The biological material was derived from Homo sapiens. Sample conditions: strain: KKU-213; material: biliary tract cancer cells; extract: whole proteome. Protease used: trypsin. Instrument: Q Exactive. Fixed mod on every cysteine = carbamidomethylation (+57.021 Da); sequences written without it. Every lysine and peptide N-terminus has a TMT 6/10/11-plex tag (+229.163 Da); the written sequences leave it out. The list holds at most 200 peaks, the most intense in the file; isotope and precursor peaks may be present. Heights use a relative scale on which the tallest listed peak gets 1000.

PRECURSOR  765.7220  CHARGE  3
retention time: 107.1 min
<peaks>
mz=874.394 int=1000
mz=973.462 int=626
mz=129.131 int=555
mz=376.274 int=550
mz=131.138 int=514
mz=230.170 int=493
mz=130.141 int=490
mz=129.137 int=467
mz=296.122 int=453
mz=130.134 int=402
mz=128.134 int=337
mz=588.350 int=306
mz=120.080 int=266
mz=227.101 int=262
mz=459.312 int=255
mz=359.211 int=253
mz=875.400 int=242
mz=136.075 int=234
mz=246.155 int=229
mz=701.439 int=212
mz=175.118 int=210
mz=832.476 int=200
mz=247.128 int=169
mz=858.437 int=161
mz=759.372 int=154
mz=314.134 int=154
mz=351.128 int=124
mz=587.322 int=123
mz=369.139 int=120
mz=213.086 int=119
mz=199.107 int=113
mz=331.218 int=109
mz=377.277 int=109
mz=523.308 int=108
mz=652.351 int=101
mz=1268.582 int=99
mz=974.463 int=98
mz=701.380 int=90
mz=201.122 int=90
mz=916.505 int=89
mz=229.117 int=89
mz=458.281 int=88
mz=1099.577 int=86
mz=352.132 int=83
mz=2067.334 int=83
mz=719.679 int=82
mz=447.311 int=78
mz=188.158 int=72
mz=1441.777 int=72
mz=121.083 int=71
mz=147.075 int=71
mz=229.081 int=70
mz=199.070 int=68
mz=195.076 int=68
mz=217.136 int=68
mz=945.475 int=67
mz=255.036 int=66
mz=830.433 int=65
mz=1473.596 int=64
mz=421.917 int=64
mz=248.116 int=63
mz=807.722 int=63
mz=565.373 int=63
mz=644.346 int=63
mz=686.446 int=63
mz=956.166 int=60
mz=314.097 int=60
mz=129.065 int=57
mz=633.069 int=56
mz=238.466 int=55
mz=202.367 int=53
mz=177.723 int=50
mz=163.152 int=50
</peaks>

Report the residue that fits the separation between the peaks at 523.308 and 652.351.
The gap is 129.043, which matches glutamate (E), residue mass 129.043.

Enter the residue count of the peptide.
A total of 16 residues.

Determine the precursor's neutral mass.
Take the m/z, subtract 1.00728, multiply what remains by 3, and you get 2294.144 Da.

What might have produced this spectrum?
EVEGDDVPESIMLEM(+15.99)K
Conf.: very high

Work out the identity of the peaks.
reporter ion 128.134, reporter ion 129.131, reporter ion 129.137, reporter ion 130.134, reporter ion 130.141, reporter ion 131.138, tag ion 230.170, internal PES-H2O 296.122, internal PES 314.134, a1 331.218, b1 359.211, y1 376.274, y1 13C 377.277, b2 458.281, y2-CH4SO 459.312, y2 523.308, b3 587.322, y3-CH4SO 588.350, b4 644.346, y3 652.351, y4-CH4SO 701.439, b5 759.372, y5-CH4SO 832.476, b6 874.394, b6 13C 875.400, a7 945.475, b7 973.462, b7 13C 974.463, b10-H2O 1268.582

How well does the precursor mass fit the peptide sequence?
Expected m/z 765.7215; deviation +0.6 ppm.

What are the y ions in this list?
y1, y2 and y3.